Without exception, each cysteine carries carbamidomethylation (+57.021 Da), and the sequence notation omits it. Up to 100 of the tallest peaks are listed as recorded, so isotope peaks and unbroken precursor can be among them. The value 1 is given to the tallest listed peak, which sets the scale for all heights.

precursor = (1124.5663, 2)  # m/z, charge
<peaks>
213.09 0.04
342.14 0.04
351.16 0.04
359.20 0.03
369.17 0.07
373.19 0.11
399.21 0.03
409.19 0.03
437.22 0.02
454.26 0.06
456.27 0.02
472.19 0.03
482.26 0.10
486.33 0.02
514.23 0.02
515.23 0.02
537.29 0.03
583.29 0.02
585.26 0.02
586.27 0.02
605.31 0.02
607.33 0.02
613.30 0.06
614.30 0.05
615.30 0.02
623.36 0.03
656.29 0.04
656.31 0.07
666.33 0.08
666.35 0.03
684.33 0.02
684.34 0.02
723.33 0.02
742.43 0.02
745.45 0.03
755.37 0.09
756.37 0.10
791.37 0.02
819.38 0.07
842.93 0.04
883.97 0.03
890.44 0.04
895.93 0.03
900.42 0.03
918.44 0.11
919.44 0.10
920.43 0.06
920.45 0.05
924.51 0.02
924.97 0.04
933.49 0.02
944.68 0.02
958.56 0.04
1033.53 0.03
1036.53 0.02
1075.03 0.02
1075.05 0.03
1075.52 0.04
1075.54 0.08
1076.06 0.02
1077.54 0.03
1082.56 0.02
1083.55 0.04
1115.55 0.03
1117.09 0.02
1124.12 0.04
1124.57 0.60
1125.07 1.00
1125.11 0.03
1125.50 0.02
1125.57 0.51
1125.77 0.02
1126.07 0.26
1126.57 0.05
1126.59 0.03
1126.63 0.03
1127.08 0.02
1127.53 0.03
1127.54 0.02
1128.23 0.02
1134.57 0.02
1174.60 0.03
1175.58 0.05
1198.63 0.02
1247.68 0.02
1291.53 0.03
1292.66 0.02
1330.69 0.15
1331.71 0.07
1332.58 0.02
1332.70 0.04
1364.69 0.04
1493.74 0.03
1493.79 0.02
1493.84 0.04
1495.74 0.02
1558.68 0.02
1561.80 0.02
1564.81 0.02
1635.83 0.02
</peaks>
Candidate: VPDGIMAAYPVTTLQSSASPSR
Match confidence: highly likely, 90%
Modifications: none | Formula: C97H158N26O33S | Cleavages seen: 10 of 21 | Source protein: Hormone-sensitive lipase (Lipe, P54310) | Taxon: Mus musculus | Residues the ladder does not order: P2-G4, P10-V11, T13-S19, P20-R22
Labelled peaks: [(1125.07, "precursor^2+i"), (1124.57, "precursor^2"), (1125.57, "precursor^2+2i"), (1126.07, "precursor^2+3i"), (1330.69, "y13"), (918.44, "b9"), (482.26, "b5"), (755.37, "b8"), (666.33, "b7-H2O"), (369.17, "b4"), (613.30, "b6"), (614.30, "b6+i"), (890.44, "a9"), (351.16, "b4-H2O"), (900.42, "b9-H2O"), (1115.55, "precursor-H2O^2"), (359.20, "y3"), (1033.53, "y10"), (1493.74, "y14"), (615.30, "b6+2i"), (514.23, "internal PDGIM"), (1075.03, "y21^2"), (1635.83, "y16"), (684.34, "b7"), (585.26, "internal PDGIMA"), (1134.57, "y11"), (1564.81, "y15")]

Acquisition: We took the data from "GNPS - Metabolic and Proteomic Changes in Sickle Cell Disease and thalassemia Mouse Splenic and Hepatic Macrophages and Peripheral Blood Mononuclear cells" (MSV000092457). Species of origin: Mus musculus. Recorded for this sample: material: spleen macrophages; health: beta-thalassemia; genotype: Hbbth3/+ (heterozygous beta1/beta2 globin deletion). The peptides come from proteins digested with trypsin. Source instrument: timsTOF Pro 2.